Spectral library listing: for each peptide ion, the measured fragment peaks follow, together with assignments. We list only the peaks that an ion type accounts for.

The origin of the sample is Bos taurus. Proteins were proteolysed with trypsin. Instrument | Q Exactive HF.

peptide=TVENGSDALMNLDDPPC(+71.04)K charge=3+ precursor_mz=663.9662
147.113	21	y1
173.129	25	a2
183.112	8	b2-H2O
201.123	26	b2
321.160	9	y2
418.214	15	y3
515.264	100	y4
630.296	11	y5
745.321	12	y6
756.313	9	b8-H2O
858.412	10	y7
887.426	10	b9
1000.460	7	b10-H2O
ID confidence: 0.99

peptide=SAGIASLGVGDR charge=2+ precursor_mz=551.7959
86.097	100	imm. L/I
131.081	18	a2
143.118	21	internal-GI-CO
159.076	17	b2
171.112	11	internal-GI
173.128	5	internal-SL-CO
175.119	19	y1
201.123	7	internal-SL
216.098	35	b3
301.187	24	a4
311.172	7	b4-H2O
329.181	11	b4
347.167	8	y3
503.258	31	y5
616.343	11	y6
703.373	38	y7
774.410	73	y8
944.518	11	y10
ID confidence: 0.99

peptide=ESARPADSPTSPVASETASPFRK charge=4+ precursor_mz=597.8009
199.069	15	b2-H2O
268.165	17	internal-PVA
274.173	18	y4^2
284.124	20	internal-PAD
371.159	15	internal-PADS
426.209	42	b4-H2O
541.248	21	b11-H2O^2
547.344	25	y4
589.787	43	b12-H2O^2
634.367	37	y5
645.345	100	y12^2
688.861	40	y13^2
705.408	38	y6
709.327	80	b7-H2O
727.337	28	b7
739.392	20	y14^2
788.426	19	y7-H2O
796.354	78	b8-H2O
806.465	22	y7
814.365	46	b8
1022.539	41	y9
1093.568	35	y10
ID confidence: 0.99

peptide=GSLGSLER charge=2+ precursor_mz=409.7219
60.045	3	imm. S
84.045	2	imm. E-H2O
86.097	100	imm. L/I
102.055	2	imm. E
117.066	9	a2
127.051	2	b2-H2O
143.118	3	internal-LG-CO
145.061	10	b2
158.093	1	y1-NH3
171.113	5	internal-LG
173.128	9	internal-SL-CO
175.119	12	y1
201.123	4	internal-SL
240.134	12	b3-H2O
243.639	2	y4-H2O^2
258.146	2	b3
287.136	2	y2-NH3
304.162	3	y2
328.690	5	y6-H2O^2
337.695	5	y6^2
400.716	6	p-H2O^2
417.244	6	y3
504.277	13	y4
543.287	4	y5-H2O
561.298	57	y5
674.381	9	y6
ID confidence: 0.99